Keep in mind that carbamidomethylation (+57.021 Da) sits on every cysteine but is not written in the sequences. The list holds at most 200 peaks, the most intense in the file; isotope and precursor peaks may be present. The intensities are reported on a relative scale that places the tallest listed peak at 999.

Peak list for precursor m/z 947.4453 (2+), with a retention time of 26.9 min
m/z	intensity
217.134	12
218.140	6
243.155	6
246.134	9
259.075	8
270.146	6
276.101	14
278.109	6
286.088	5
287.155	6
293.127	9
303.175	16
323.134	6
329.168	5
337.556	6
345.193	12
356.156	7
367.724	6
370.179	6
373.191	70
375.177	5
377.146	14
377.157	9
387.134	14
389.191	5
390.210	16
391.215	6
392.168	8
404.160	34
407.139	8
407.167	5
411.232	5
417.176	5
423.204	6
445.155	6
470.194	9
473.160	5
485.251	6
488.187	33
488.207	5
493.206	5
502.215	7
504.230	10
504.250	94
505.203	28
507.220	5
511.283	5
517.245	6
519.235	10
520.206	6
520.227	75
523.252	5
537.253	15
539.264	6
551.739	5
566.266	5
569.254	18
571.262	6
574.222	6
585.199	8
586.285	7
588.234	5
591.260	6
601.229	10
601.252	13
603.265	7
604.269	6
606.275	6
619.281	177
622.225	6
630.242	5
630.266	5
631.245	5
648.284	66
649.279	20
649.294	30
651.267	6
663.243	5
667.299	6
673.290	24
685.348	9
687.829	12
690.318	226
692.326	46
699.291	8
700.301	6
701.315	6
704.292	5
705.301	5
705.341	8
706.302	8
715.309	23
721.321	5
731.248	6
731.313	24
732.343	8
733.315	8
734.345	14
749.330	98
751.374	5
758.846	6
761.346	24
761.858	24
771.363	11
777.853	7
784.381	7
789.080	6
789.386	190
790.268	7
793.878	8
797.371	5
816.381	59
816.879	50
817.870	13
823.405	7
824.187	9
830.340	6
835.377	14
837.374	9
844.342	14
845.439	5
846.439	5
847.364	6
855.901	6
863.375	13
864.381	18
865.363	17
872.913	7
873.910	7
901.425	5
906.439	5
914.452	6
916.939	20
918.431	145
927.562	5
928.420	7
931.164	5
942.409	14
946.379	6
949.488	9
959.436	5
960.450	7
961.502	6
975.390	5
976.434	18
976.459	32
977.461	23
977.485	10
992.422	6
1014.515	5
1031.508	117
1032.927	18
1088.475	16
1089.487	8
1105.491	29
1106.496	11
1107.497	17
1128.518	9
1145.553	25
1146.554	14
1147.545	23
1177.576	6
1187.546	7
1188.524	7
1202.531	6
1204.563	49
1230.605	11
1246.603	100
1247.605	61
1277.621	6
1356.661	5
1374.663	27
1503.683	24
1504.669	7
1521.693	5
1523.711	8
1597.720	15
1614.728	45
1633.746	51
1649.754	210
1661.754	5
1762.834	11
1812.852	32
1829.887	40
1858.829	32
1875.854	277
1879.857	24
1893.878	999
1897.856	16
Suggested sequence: MIQM[Oxidation]QTNLEVADNSGAR [0.99]
PTMs: oxidation on M4
Molecular formula: C75H128N24O29S2
Precursor mass error: +2.1 ppm
Matched intensity: 66%
Backbone bonds with an ion: 14 of 16
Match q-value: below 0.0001
Protein match: Large ribosomal subunit protein uL14 (rplN, B8H4E4)
Location: 1-17
Precursor neutral mass: 1892.876 Da
Order not fixed by the main ion series: G15-R17
Peak annotations:
- 303.18: y3
- 390.21: y4
- 504.25: y5
- 619.28: y6
- 690.32: y7
- 789.39: y8
- 918.43: y9
- 1031.51: y10
- 1145.55: y11
- 1246.60: y12
- 1374.66: y13
- 687.83: y13(2+)
- 1521.69: y14
- 761.35: y14(2+)
- 1649.75: y15
- 1762.83: y16
- 373.19: b3
- 520.23: b4
- 648.28: b5
- 749.33: b6
- 863.38: b7
- 976.46: b8
- 1105.49: b9
- 1204.56: b10
- 673.29: y7-17
- 771.36: y8-18
- 1128.52: y11-17
- 1356.66: y13-18
- 1503.68: y14-18
- 816.38: y15-18(2+)
- 872.91: y16-18(2+)
- 502.22: b4-18
- 630.27: b5-18
- 731.31: b6-18
- 959.44: b8-17
- 1088.48: b9-17
- 1187.55: b10-17
- 217.13: a2
- 345.19: a3
- 835.38: a7
- 1893.88: p
- 276.10: QM[Oxidation] internal
- 377.15: M[Oxidation]QT internal
- 404.16: QM[Oxidation]Q internal
- 517.25: IQM[Oxidation]Q internal
- 391.22: y4 13C
- 816.88: y15-18(2+) 13C
- 977.46: b8 13C
- 1089.49: b9-17 13C
- 1106.50: b9 13C
- 1146.55: y11 13C
- 1247.61: y12 13C

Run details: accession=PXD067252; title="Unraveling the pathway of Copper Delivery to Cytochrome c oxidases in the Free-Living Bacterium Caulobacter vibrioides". Derived from Caulobacter vibrioides NA1000. Experimental condition: strain: NA1000; material: whole cells. Digestion was done with trypsin. Which instrument? timsTOF Pro.